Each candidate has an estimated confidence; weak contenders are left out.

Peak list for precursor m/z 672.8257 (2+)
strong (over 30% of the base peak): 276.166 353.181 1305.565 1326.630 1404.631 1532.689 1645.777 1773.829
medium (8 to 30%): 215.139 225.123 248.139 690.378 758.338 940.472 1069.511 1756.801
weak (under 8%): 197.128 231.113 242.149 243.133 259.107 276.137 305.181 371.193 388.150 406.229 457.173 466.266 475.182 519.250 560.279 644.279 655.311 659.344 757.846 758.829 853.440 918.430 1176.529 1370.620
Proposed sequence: QFESYGNITSAK [0.99]
Formula: C59H89N15O21 | Mass error: +0.8 ppm | Share of listed intensity explained: 15% | Bonds covered: 6 of 11 | Order not fixed by the main ion series: Q1-F2, G6-I8, S10-K12
Peak labels: 248.139 a2; 259.107 b2-NH3; 276.137 b2; 305.181 y3; 388.150 b3-NH3; 406.229 y4; 475.182 b4-NH3; 690.378 y7; 853.440 y8; 940.472 y9; 1069.511 y10

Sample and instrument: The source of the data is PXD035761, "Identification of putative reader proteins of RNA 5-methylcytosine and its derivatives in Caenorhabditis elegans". Sample: Caenorhabditis elegans. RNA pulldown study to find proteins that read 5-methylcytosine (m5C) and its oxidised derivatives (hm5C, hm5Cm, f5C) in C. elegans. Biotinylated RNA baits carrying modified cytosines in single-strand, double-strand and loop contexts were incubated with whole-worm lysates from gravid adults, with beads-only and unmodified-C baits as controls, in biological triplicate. Recorded for this sample: material: whole worm lysate, RNA bait pulldown; time: gravid adult; medium: NGM plates with E. coli HB101. The proteins were cleaved with trypsin. Note that the instrument was Q Exactive. Fragment m/z values are singly charged equivalents where a charge could be assigned, and as recorded otherwise.